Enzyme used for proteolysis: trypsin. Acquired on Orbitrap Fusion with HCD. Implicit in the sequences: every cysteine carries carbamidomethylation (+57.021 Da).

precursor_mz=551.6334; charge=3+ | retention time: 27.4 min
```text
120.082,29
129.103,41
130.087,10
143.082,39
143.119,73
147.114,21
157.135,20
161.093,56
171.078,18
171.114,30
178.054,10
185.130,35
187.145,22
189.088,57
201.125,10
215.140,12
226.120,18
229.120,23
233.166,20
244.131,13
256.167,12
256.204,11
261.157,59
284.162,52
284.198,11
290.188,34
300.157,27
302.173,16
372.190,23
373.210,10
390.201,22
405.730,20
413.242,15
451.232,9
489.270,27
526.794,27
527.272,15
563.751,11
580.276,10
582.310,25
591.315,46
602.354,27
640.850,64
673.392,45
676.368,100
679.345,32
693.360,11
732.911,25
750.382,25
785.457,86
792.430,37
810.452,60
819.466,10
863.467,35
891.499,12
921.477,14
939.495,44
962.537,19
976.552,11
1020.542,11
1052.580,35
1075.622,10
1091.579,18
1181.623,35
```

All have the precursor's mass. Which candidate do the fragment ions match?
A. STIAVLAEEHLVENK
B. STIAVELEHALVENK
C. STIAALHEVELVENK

B
Counting the matched b and y ions gives 13 for A, 19 for B and 11 for C.

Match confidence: 0.99
Assignments: 129.103 -> y1-H2O+, 130.087 -> y1-NH3+, 143.119 -> int. AV-CO, 147.114 -> y1+, 157.135 -> int. IA-CO, 161.093 -> a2+, 171.078 -> b2-H2O+, 171.114 -> int. AV, 185.130 -> int. IA, 187.145 -> int. TI-CO, 189.088 -> b2+, 201.125 -> int. VE-CO, 215.140 -> int. TI, 229.120 -> int. VE, 244.131 -> y2-NH3+, 261.157 -> y2+, 284.162 -> b3-H2O+, 284.198 -> int. IAV, 300.157 -> int. AVE, 302.173 -> b3+, 372.190 -> y3-H2O+, 373.210 -> b4+, 390.201 -> y3+, 405.730 -> y7++, 413.242 -> int. IAVE, 451.232 -> int. LEHA, 489.270 -> y4+, 526.794 -> y9++, 582.310 -> y10-H2O++, 591.315 -> y10++, 602.354 -> y5+, 640.850 -> y11++, 673.392 -> y6+, 676.368 -> y12++, 732.911 -> y13++, 810.452 -> y7+, 921.477 -> y8-H2O+, 939.495 -> y8+, 1052.580 -> y9+, 1181.623 -> y10+